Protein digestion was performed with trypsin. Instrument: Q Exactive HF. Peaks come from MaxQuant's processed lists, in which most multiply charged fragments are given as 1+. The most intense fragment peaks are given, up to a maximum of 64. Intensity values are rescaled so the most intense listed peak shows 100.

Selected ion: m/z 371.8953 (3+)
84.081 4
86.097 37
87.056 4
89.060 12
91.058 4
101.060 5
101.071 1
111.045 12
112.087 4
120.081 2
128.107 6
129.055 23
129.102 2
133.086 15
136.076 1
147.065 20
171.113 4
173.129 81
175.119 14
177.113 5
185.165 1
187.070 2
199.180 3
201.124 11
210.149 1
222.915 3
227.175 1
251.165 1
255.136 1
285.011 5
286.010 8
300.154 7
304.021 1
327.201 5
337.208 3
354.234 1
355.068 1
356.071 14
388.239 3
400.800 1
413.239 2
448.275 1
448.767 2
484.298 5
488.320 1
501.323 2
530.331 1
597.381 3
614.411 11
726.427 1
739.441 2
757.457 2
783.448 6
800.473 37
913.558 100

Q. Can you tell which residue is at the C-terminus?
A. R, that is, arginine.

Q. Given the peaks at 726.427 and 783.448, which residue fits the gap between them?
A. Taking the difference yields 57.021, in agreement with glycine (G), residue mass 57.021.

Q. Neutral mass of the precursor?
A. The value is 1112.664 Da, the product of (m/z − 1.00728) and 3.

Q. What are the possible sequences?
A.
1. SIIGELLGRR (0.99)

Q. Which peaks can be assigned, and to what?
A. y1+ 175.12, y3+ 388.24, y4+ 501.32, y4++ 251.17, y5+ 614.41, y7+ 800.47, y8+ 913.56, b2+ 201.12, b7+ 726.43, b8+ 783.45, y4-NH3+ 484.30, y5-NH3+ 597.38, y8-H2O++ 448.28, y8-NH3++ 448.77, a2+ 173.13, internal IG 171.11, internal GE 187.07, internal II-CO 199.18, internal II 227.18, internal IGE 300.15, internal IIGE 413.24, Imm-L/I 86.10, Imm-R-NH3 112.09